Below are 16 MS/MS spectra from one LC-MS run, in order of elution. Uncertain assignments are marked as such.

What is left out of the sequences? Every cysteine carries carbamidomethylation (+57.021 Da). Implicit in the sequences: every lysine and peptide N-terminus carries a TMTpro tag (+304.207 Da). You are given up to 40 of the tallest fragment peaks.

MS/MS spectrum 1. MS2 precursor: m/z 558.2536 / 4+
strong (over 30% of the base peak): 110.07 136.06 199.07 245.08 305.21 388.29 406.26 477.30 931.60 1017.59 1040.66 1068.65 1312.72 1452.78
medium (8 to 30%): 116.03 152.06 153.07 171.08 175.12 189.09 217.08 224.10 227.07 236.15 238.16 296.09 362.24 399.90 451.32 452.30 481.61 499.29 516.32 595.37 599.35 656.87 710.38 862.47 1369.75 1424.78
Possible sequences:
1) GHKHEDGTQSDS[Phospho]ED 0.50
2) GHKHEDGTQS[Phospho]DSED 0.35
3) GHKHEDGT[Phospho]QSDSED 0.15
Source protein: Centrosomal protein 170B (Cep170b, D4A1G8); Protein positions: 351-364; Species: Rattus norvegicus
Ions assigned, taking the likeliest candidate: 110.07 [H immonium]; 116.03 [y1-H2O]; 245.08 [y2-H2O]; 305.21 [intact tag]; 362.24 [b1]; 399.90 [b5(3+)]; 499.29 [b2]; 599.35 [b5(2+)]; 656.87 [b6(2+)]; 931.60 [b3]; 1040.66 [a4]; 1068.65 [b4]; 1312.72 [b6]; 1369.75 [b7]; 1452.78 [b8-H2O]

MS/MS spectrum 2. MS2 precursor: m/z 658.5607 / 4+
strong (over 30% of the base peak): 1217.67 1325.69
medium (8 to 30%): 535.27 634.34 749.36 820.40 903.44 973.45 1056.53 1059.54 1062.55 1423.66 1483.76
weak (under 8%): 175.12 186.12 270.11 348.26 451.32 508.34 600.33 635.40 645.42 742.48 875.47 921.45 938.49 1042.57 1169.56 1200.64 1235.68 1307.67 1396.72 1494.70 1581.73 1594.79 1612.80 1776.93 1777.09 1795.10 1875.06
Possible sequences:
1) DDVDATES[Phospho]APADRHSGN[Deamidated]GK 0.90
Chemical formula: C92[13C]14H170N27[15N]4O44P; Monoisotopic mass: 2630.2107 Da; Precursor error: +1.2 ppm
Ions assigned: 451.32 [y1]; 508.34 [y2]; 535.27 [b2]; 634.34 [b3]; 749.36 [b4]; 820.40 [b5]; 903.44 [b6-H2O]; 921.45 [b6]; 1042.57 [y7-H2O]; 1325.69 [y10-H2O]; 1396.72 [y11-H2O]; 1483.76 [y12-H3PO4]; 1581.73 [y12]; 1612.80 [y13-H3PO4]

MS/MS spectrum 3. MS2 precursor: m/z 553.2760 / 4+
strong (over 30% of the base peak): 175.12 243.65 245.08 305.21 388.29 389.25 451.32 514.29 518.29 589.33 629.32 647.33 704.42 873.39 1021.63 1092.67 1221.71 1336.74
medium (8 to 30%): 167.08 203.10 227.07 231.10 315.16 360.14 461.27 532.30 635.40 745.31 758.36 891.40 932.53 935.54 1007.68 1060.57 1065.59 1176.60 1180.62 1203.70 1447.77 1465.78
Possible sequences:
1) SS[Phospho]AN[Deamidated]EDEAKAETIR 0.90
Chemical formula: C76[13C]14H151N20[15N]4O37P; Monoisotopic mass: 2209.0761 Da; Precursor error: -0.5 ppm; Source protein: Synapsin-2 (Syn2, Q63537); Protein positions: 561-574; Species: Rattus norvegicus
Ions assigned: 175.12 [y1]; 203.10 [internal ET-CO]; 227.07 [internal N[Deamidated]E-H2O]; 231.10 [internal ET]; 245.08 [internal N[Deamidated]E]; 305.21 [intact tag]; 389.25 [y3]; 461.27 [b2-H3PO4]; 518.29 [y4]; 532.30 [b3-H3PO4]; 589.33 [y5]; 647.33 [b4-H3PO4]; 704.42 [internal EAKA]; 745.31 [b4]; 891.40 [b6-H3PO4]; 1021.63 [y6]; 1092.67 [y7]; 1203.70 [y8-H2O]; 1221.71 [y8]; 1336.74 [y9]; 1447.77 [y10-H2O]; 1465.78 [y10]

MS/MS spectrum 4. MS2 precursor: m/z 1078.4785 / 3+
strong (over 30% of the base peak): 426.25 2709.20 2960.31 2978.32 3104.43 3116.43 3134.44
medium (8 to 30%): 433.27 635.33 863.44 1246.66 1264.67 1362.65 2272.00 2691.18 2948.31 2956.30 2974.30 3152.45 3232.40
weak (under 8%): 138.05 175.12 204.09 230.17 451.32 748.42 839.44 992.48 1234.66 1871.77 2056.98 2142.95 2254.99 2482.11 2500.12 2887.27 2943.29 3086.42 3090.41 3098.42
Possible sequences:
1) QSDLDESESCTAEDGATSRPLSS[Phospho]PPGR 0.75
2) QSDLDESESCTAEDGATSRPLS[Phospho]SPPGR 0.10
3) QSDLDESESCTAEDGATS[Phospho]RPLSSPPGR 0.05
Source protein: Adhesion G protein-coupled receptor L1 (Adgrl1, O88917); Protein positions: 1396-1422; Species: Rattus norvegicus
Ions assigned, taking the likeliest candidate: 175.12 [y1]; 426.25 [y4]; 433.27 [b1]; 635.33 [b3]; 748.42 [b4]; 863.44 [b5]; 992.48 [b6]; 1264.67 [y13-H3PO4]; 1362.65 [y13]; 1871.77 [b14]

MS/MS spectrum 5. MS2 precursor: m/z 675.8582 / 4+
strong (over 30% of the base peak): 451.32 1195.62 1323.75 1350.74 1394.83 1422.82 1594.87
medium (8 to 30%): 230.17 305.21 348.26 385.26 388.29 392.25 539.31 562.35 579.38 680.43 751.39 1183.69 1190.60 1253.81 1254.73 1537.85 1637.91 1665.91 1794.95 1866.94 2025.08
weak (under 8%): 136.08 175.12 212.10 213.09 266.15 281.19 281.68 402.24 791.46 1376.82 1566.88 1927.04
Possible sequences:
1) SFPDKAS[Phospho]VN[Deamidated]GAEQTQK 0.90
Chemical formula: C96[13C]21H190N23[15N]6O40P; Monoisotopic mass: 2699.3989 Da; Precursor error: +1.8 ppm; Source protein: Tight junction protein ZO-1 (Tjp1, A0A0G2K2P5); Protein positions: 1500-1515; Species: Rattus norvegicus
Ions assigned: 213.09 [internal PD]; 281.68 [y2-NH3(2+)]; 305.21 [intact tag]; 392.25 [b1]; 451.32 [y1]; 539.31 [b2]; 562.35 [y2-NH3]; 579.38 [y2]; 680.43 [y3]; 751.39 [b4]; 791.46 [y4-NH3]; 1183.69 [b5]; 1254.73 [b6]; 1323.75 [b7-H3PO4]; 1422.82 [b8-H3PO4]; 1537.85 [b9-H3PO4]; 1594.87 [b10-H3PO4]; 1665.91 [b11-H3PO4]; 1794.95 [b12-H3PO4]

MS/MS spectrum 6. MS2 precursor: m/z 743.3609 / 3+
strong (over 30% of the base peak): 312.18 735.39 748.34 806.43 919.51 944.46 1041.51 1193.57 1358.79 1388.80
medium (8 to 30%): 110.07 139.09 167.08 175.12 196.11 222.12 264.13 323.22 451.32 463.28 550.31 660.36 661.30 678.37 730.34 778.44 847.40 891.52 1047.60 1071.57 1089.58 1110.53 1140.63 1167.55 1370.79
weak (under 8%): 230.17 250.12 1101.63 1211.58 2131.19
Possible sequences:
1) SASQGALTS[Phospho]PPVSFSN[Deamidated]HR 0.90
Chemical formula: C86[13C]7H148N25[15N]2O34P; Monoisotopic mass: 2227.0595 Da; Precursor error: +0.6 ppm; Source protein: Rho GTPase-activating protein 21 (Arhgap21, A0A8I6GDA1); Protein positions: 478-495; Species: Rattus norvegicus
Ions assigned: 110.07 [H immonium]; 175.12 [y1]; 312.18 [y2]; 463.28 [b2]; 550.31 [b3]; 660.36 [b4-H2O]; 661.30 [y5]; 678.37 [b4]; 735.39 [b5]; 748.34 [y6]; 778.44 [a6]; 806.43 [b6]; 847.40 [y7]; 891.52 [a7]; 919.51 [b7]; 944.46 [y8]; 1041.51 [y9]; 1089.58 [b9-H3PO4]; 1110.53 [y10-H3PO4]; 1211.58 [y11-H3PO4]

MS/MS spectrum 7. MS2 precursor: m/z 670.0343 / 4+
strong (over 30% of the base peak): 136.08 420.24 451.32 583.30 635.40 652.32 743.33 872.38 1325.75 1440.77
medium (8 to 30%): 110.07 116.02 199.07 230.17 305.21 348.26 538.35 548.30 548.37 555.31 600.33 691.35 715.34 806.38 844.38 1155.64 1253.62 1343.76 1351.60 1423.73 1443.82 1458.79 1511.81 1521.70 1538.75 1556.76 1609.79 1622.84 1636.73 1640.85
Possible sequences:
1) DYCEADGLS[Phospho]ERT[Phospho]T[Phospho]PSK 0.95
Chemical formula: C90[13C]14H170N23[15N]4O46P3S; Monoisotopic mass: 2676.1078 Da; Precursor error: +0.1 ppm; Source protein: Band 4.1-like protein 1 (Epb41l1, Q9WTP0); Protein positions: 67-82; Species: Rattus norvegicus
Ions assigned: 136.08 [Y immonium]; 305.21 [intact tag]; 420.24 [b1]; 451.32 [y1]; 538.35 [y2]; 555.31 [a2]; 583.30 [b2]; 635.40 [y3]; 715.34 [a3]; 743.33 [b3]; 844.38 [a4]; 872.38 [b4]; 1351.60 [y8-H3PO4]; 1521.70 [y10-H3PO4]; 1636.73 [y11-H3PO4]

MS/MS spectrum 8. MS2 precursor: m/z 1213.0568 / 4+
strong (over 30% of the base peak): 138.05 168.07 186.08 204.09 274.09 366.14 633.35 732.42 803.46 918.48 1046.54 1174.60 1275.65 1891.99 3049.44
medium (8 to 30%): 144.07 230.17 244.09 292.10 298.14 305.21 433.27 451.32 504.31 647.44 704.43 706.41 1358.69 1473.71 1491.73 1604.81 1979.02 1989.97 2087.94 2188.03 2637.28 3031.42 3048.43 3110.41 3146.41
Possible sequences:
1) QAEVADQQTTDLPAENGETENQSPAS[Phospho]EEEKEAKS[Phospho]D picked at isotope +1 0.65
2) QAEVADQQTTDLPAENGETENQS[Phospho]PASEEEKEAKS[Phospho]D picked at isotope +1 0.10
3) QAEVADQQTTDLPAEN[Deamidated]GETENQSPAS[Phospho]EEEKEAKS[Phospho]D 0.10
Source protein: High-mobility group nucleosome binding domain 1 (Hmgn1, Q5U1W8); Protein positions: 62-96; Species: Rattus norvegicus
Ions assigned, taking the likeliest candidate: 244.09 [internal DQ]; 298.14 [internal PAE]; 305.21 [intact tag]; 433.27 [b1]; 504.31 [b2]; 633.35 [b3]; 704.43 [a4]; 706.41 [y4-H3PO4]; 732.42 [b4]; 803.46 [b5]; 918.48 [b6]; 1046.54 [b7]; 1174.60 [b8]; 1275.65 [b9]; 1358.69 [b10-H2O]; 1473.71 [b11-H2O]; 1491.73 [b11]; 1604.81 [b12]; 1989.97 [y12-H3PO4]; 2087.94 [y12]; 3146.41 [y23-H3PO4]

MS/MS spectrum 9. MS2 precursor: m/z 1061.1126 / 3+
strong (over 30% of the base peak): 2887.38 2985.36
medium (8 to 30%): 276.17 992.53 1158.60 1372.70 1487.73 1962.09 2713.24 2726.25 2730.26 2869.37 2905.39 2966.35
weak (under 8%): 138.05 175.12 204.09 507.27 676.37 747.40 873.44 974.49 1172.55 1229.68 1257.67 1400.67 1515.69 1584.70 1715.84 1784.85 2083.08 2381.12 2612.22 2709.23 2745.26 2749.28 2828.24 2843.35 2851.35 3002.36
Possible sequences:
1) SDISERPS[Phospho]VDDVES[Phospho]ETGS[Phospho]TGALETR 0.90
2) SDISERPS[Phospho]VDDVES[Phospho]ET[Phospho]GSTGALETR 0.05
Chemical formula: C113[13C]7H201N32[15N]2O60P3; Monoisotopic mass: 3180.3111 Da; Precursor error: +1.5 ppm; Source protein: C2CD2-like (C2cd2l, F7EUW3); Protein positions: 608-632; Species: Rattus norvegicus
Ions assigned, taking the likeliest candidate: 175.12 [y1]; 276.17 [y2]; 507.27 [b2]; 747.40 [y7]; 873.44 [y9-H3PO4]; 974.49 [y10-H3PO4]; 992.53 [b6]; 1158.60 [b8-H3PO4]; 1257.67 [b9-H3PO4]; 1372.70 [b10-H3PO4]; 1487.73 [b11-H3PO4]; 1715.84 [b13-H3PO4]

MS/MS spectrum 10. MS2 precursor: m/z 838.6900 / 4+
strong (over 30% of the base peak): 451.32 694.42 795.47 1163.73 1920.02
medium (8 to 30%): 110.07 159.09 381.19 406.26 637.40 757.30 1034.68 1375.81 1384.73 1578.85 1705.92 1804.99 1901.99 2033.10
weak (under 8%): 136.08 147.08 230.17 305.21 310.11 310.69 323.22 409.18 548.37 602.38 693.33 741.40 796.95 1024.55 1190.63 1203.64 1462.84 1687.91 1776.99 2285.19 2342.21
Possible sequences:
1) TPVKEPN[Deamidated]SENVDIS[Phospho]SGGGVTGWK 0.90
Chemical formula: C125[13C]21H235N30[15N]6O50P; Monoisotopic mass: 3350.7217 Da; Precursor error: +2.7 ppm
Ions assigned: 159.09 [W immonium]; 305.21 [intact tag]; 310.69 [y2-NH3(2+)]; 406.26 [b1]; 451.32 [y1]; 602.38 [b3]; 637.40 [y2]; 694.42 [y3]; 795.47 [y4]; 1034.68 [b4]; 1163.73 [b5]; 1375.81 [b7]; 1462.84 [b8]; 1687.91 [b10-H2O]; 1705.92 [b10]; 1776.99 [a11]; 1804.99 [b11]; 1901.99 [b12-H2O]; 1920.02 [b12]; 2033.10 [b13]

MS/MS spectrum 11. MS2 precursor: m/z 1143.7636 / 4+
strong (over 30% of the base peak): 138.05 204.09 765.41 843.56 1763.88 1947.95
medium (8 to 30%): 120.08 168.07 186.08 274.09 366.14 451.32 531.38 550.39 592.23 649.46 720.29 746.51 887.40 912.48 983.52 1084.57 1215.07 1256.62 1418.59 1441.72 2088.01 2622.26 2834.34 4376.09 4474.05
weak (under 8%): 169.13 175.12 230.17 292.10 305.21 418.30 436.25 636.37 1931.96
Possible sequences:
1) MSLEFATGDGTQPNGGLS[Phospho]HTGT[Phospho]PKPAGVQMDQPCCR picked at isotope +1 0.30
2) MSLEFATGDGTQPN[Deamidated]GGLS[Phospho]HT[Phospho]GTPKPAGVQMDQPCCR 0.25
3) MSLEFATGDGT[Phospho]QPNGGLSHTGT[Phospho]PKPAGVQMDQPCCR picked at isotope +1 0.15
4) MSLEFATGDGTQPNGGLSHT[Phospho]GT[Phospho]PKPAGVQMDQPCCR picked at isotope +1 0.10
Ions assigned, taking the likeliest candidate: 120.08 [F immonium]; 175.12 [y1]; 305.21 [intact tag]; 436.25 [b1]; 592.23 [y4]; 636.37 [b3]; 720.29 [y5]; 765.41 [b4]; 912.48 [b5]; 983.52 [b6]; 1084.57 [b7]; 1256.62 [b9]; 1418.59 [y12]; 1947.95 [y14]; 2088.01 [y16-H3PO4]

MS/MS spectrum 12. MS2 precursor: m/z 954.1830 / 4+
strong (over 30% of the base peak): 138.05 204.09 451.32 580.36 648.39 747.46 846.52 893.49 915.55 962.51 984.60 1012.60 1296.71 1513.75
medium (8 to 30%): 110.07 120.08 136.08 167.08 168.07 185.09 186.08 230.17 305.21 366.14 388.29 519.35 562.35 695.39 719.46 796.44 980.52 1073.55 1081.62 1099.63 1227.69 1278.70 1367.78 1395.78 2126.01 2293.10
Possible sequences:
1) TLEVVS[Phospho]PSQSVT[Phospho]GSAGHTPYYQS[Phospho]PTDEK 0.85
Chemical formula: C144[13C]14H250N35[15N]4O63P3; Monoisotopic mass: 3812.7122 Da; Precursor error: -2.4 ppm; Source protein: Microtubule-associated protein 1B (Map1b, P15205); Protein positions: 1310-1337; Species: Rattus norvegicus
Ions assigned: 110.07 [H immonium]; 136.08 [Y immonium]; 167.08 [internal PS-H2O]; 185.09 [internal PS]; 305.21 [intact tag]; 451.32 [y1]; 519.35 [b2]; 562.35 [y2-H2O]; 580.36 [y2]; 648.39 [b3]; 695.39 [y3]; 719.46 [a4]; 747.46 [b4]; 796.44 [y4]; 846.52 [b5]; 893.49 [y5]; 915.55 [b6-H3PO4]; 962.51 [y6-H3PO4]; 1012.60 [b7-H3PO4]; 1099.63 [b8-H3PO4]; 1227.69 [b9-H3PO4]; 1513.75 [y10-H3PO4]

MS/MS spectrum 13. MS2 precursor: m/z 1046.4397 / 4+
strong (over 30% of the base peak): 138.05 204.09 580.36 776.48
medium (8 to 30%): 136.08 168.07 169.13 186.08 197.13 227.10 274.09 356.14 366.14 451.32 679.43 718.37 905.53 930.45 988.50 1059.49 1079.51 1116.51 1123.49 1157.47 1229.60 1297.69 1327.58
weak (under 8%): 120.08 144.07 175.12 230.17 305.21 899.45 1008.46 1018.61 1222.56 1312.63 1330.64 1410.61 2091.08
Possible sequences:
1) GSAES[Phospho]PDEGITTT[Phospho]EGEGECEQT[Phospho]PEELEPVEK 0.40
2) GSAES[Phospho]PDEGITT[Phospho]TEGEGECEQT[Phospho]PEELEPVEK 0.25
3) GSAES[Phospho]PDEGITT[Phospho]T[Phospho]EGEGECEQTPEELEPVEK 0.05
4) GSAES[Phospho]PDEGIT[Phospho]TTEGEGECEQT[Phospho]PEELEPVEK 0.05
Ions assigned, taking the likeliest candidate: 169.13 [internal PV-CO]; 197.13 [internal PV]; 227.10 [internal PE]; 305.21 [intact tag]; 356.14 [internal PEE]; 451.32 [y1]; 580.36 [y2]; 679.43 [y3]; 718.37 [b5-H3PO4]; 776.48 [y4]; 905.53 [y5]; 930.45 [b7-H3PO4]; 1018.61 [y6]; 1059.49 [b8-H3PO4]; 1116.51 [b9-H3PO4]; 1157.47 [b8]; 1229.60 [b10-H3PO4]; 1327.58 [b10]; 1330.64 [b11-H3PO4]; 1410.61 [b11-H2O]

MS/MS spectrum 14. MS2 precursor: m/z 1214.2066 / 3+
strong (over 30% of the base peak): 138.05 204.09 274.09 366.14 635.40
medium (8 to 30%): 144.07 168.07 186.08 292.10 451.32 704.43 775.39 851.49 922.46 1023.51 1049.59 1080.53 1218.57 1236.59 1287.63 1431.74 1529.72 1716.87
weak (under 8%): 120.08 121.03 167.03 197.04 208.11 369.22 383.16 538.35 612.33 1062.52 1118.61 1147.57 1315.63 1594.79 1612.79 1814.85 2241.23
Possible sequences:
1) GYSYFTGSS[Phospho]PPLSPSTPSES[Phospho]PTFS[Phospho]PSK 0.65
2) GYSYFTGSS[Phospho]PPLSPSTPS[Phospho]ESPTFS[Phospho]PSK 0.15
Ions assigned, taking the likeliest candidate: 120.08 [F immonium]; 451.32 [y1]; 538.35 [y2]; 612.33 [b3]; 635.40 [y3]; 704.43 [y4-H3PO4]; 775.39 [b4]; 851.49 [y5-H3PO4]; 922.46 [b5]; 1023.51 [b6]; 1049.59 [y7-H3PO4]; 1062.52 [b7-H2O]; 1080.53 [b7]; 1147.57 [y7]; 1236.59 [b9-H3PO4]; 1529.72 [y11-H3PO4]; 1814.85 [y14-H3PO4]

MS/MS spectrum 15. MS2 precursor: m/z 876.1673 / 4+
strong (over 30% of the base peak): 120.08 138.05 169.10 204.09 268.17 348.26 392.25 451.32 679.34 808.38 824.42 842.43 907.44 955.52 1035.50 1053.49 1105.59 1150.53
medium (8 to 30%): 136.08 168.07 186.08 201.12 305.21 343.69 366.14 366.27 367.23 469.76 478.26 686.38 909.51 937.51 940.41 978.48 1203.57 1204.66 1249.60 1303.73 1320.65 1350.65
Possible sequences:
1) SPS[Phospho]QS[Phospho]SLPAVVVETFSATVNGAVEGSTTTGR picked at isotope +1 0.40
2) SPS[Phospho]QSS[Phospho]LPAVVVETFSATVNGAVEGSTTTGR picked at isotope +1 0.40
3) SPSQS[Phospho]S[Phospho]LPAVVVETFSATVNGAVEGSTTTGR picked at isotope +1 0.05
Source protein: Myc box-dependent-interacting protein 1 (Bin1, A0A8I5Y9B3); Protein positions: 332-362; Species: Rattus norvegicus
Ions assigned, taking the likeliest candidate: 120.08 [F immonium]; 169.10 [internal PA]; 201.12 [internal SL]; 268.17 [internal PAV]; 305.21 [intact tag]; 367.23 [internal PAVV]; 392.25 [b1]; 679.34 [y7]; 686.38 [b4-H3PO4]; 808.38 [y8]; 907.44 [y9]; 940.41 [b6-H3PO4]; 978.48 [y10]; 1035.50 [y11]; 1053.49 [b7-H3PO4]; 1150.53 [b8-H3PO4]; 1320.65 [b10-H3PO4]

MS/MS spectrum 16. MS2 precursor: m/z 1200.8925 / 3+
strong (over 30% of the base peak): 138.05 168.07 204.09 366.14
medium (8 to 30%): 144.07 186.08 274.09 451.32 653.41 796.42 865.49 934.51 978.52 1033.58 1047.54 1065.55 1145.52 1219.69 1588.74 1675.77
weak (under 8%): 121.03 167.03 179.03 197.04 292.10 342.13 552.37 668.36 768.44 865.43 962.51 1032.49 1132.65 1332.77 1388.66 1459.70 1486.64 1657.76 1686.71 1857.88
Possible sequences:
1) FTDQS[Phospho]LS[Phospho]PEDAESLSVLSVVS[Phospho]PDTTK 0.90
Chemical formula: C134[13C]14H243N30[15N]4O62P3; Monoisotopic mass: 3599.6471 Da; Precursor error: +2.4 ppm
Ions assigned: 342.13 [internal PED]; 366.14 [internal VVS[Phospho]]; 451.32 [y1]; 552.37 [y2]; 653.41 [y3]; 668.36 [b3]; 768.44 [y4]; 796.42 [b4]; 865.43 [b5-H3PO4]; 865.49 [y5]; 934.51 [y6-H3PO4]; 978.52 [b6-H3PO4]; 1032.49 [y6]; 1033.58 [y7-H3PO4]; 1132.65 [y8-H3PO4]; 1145.52 [b7-H3PO4]; 1219.69 [y9-H3PO4]; 1332.77 [y10-H3PO4]; 1486.64 [b10-H3PO4]; 1686.71 [b12-H3PO4]

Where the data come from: The sample was obtained from Rattus norvegicus. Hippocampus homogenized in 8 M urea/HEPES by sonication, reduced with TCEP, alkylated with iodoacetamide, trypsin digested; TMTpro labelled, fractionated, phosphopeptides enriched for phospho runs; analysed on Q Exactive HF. Recorded for this sample: material: hippocampus; time: aged (70 weeks old at start); extract: phosphopeptide enrichment; tmt mix: ethanol gavage and water gavage rats; fraction: 11. The protease here was trypsin. Spectra from Q Exactive HF.